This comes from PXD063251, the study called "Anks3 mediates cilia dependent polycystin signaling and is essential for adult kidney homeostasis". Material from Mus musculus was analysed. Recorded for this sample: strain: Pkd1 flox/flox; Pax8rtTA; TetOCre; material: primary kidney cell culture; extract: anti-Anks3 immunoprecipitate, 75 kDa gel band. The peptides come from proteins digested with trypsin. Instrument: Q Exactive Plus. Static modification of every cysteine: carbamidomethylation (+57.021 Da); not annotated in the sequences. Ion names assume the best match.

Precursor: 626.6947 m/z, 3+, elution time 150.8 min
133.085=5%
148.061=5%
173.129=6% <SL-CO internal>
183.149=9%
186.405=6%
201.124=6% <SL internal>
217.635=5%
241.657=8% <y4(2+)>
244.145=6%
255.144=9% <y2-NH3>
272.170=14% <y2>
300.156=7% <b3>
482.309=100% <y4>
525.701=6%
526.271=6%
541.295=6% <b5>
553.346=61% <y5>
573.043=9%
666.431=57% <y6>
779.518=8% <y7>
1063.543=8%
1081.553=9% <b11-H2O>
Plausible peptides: {"LGEIQVVDASSLLAPLPR": "90%"}
Modifications: none; Elemental formula: C84H144N22O26; Precursor error: +0.0 ppm; Taxon: Mus musculus; Order taken from the database: L1-E3, I4-Q5, V6-S11, P15-L16, P17-R18